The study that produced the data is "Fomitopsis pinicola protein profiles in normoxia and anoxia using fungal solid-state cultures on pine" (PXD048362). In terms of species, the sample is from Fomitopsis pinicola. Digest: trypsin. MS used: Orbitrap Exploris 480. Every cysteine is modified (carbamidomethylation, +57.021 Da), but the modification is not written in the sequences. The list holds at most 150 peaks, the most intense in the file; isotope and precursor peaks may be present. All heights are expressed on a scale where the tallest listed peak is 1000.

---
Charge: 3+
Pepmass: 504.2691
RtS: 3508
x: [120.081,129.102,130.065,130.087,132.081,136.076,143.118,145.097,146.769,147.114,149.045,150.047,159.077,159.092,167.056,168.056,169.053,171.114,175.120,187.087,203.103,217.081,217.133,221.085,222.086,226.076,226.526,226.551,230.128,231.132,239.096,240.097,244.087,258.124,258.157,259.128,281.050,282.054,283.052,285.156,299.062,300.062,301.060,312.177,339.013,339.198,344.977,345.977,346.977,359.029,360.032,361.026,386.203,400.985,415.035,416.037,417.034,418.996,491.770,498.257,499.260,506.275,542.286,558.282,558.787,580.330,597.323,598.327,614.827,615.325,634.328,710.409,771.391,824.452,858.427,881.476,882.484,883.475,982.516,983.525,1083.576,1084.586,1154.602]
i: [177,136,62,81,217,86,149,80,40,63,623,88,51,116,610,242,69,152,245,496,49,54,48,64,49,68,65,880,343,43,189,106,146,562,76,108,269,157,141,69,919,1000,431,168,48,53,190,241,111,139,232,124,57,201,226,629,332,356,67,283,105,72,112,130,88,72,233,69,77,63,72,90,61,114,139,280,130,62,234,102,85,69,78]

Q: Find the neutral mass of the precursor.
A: 1509.785 Da, calculated as (m/z − 1.00728) × 3.

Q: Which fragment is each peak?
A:
- 258.124: b2
- 230.128: a2
- 498.257: y3
- 881.476: y7
- 175.120: y1
- 982.516: y8
- 597.323: y4
- 312.177: y2
- 882.484: y7 isotope
- 159.092: immonium W
- 824.452: y6
- 542.286: y9^2+
- 259.128: b2 isotope
- 499.260: y3 isotope
- 983.525: y8 isotope
- 710.409: y5
- 1083.576: y9
- 1154.602: y10
- 598.327: y4 isotope
- 1084.586: y9 isotope
- 285.156: int. GNL
- 491.770: y8^2+
- 386.203: int. TGNL
- 231.132: a2 isotope

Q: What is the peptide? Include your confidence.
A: AWVATTGNLVWHR
Chance of being right: 99%
Further peaks fit a co-eluting peptide: IGLLGTVSHQFSPR/3 at m/z 504.62, with b2 171.114, y4 506.275, y5 634.328, y6 771.391, y7 858.427